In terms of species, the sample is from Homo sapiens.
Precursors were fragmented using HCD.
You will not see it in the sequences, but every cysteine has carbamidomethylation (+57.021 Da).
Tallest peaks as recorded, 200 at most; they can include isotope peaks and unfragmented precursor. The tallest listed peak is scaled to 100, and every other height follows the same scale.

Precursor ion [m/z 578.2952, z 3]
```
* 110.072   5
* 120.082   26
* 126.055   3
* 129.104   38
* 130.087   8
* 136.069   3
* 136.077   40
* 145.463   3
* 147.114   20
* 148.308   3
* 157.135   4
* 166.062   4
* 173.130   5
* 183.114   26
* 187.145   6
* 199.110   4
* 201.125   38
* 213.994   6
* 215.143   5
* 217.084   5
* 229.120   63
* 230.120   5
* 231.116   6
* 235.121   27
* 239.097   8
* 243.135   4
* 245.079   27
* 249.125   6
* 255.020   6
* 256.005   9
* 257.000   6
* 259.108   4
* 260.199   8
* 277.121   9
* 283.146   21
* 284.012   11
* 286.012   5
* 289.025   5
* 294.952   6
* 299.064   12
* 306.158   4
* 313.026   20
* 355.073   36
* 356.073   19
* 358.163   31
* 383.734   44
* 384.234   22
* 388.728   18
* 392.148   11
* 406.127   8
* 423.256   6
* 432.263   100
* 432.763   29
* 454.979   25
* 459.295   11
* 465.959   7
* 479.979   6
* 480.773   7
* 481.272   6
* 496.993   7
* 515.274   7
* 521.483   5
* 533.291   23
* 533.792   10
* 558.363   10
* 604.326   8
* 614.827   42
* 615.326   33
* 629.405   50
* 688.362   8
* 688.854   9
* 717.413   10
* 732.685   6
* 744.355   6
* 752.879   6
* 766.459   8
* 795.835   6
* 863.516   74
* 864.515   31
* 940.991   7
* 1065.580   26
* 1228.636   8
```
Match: LDEFYSDPHAVAGALK
Confidence: high
Next best: none in contention
Mods: none
Calculated mass: 1731.8468 Da
Intensity explained: 71%
Source protein: Rho GTPase-activating protein 17 (ARHGAP17, Q68EM7)
Residues: 310-325
What each peak is: 110.072: immonium H, 120.082: immonium F, 129.104: y1-H2O, 130.087: y1-NH3, 136.077: immonium Y, 147.114: y1, 201.125: a2, 217.084: int DE-CO, 229.120: b2, 235.121: int PH, 245.079: int DE, 249.125: int EF-CO, 259.108: int EF-H2O, 260.199: y2, 277.121: int EF, 306.158: int PHA, 358.163: b3, 383.734: y8++, 384.234: y8++ 13C, 392.148: int DEF, 432.263: y9++, 432.763: y9++ 13C, 459.295: y5, 480.773: y10-H2O++, 481.272: y10-H2O++ 13C, 533.291: y11++, 533.792: y11++ 13C, 558.363: y6, 614.827: y12++, 615.326: y12++ 13C, 629.405: y7, 688.362: y13++, 744.355: y14-NH3++, 752.879: y14++, 766.459: y8, 863.516: y9, 864.515: y9 13C, 1065.580: y11, 1228.636: y12